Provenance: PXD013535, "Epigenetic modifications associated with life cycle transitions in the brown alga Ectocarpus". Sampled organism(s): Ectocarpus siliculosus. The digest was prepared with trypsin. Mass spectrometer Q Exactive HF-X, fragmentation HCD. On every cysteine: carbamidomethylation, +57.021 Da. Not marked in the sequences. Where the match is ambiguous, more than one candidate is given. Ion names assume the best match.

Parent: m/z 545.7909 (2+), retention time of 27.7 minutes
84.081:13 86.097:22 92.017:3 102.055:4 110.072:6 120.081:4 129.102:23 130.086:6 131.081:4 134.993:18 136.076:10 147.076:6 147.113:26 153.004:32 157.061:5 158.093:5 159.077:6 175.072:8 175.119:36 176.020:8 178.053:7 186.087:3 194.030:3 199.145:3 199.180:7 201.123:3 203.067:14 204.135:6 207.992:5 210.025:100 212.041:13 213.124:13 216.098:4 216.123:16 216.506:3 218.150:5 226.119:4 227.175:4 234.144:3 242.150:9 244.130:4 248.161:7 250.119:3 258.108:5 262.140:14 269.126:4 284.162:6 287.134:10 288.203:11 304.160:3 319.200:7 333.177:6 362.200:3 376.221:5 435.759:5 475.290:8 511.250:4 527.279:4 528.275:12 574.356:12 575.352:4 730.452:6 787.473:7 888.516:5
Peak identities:
84.081 → immonium K-NH3
129.102 → y1-H2O
130.086 → y1-NH3
147.113 → y1
175.072 → a2
203.067 → b2
248.161 → y2
376.221 → y3
435.759 → y9-H2O^2
475.290 → y4
574.356 → y5
730.452 → y7
787.473 → y8
888.516 → y9
Sequence: SDTGGVVVQTK
Estimated probability: 0.99
Formula: C45H79N13O18 | Theoretical neutral mass: 1089.5666 Da | Error: +0.6 ppm | Matched intensity: 23% | Source protein: Plastid lipid-associated protein/fibrillin conserved domain-containing protein (Esi_0002_0199, D7FQ74) | Taxon: Ectocarpus siliculosus | Precursor neutral mass: 1089.567 Da | Residues whose order the peaks leave open: S1-D2, G5-V6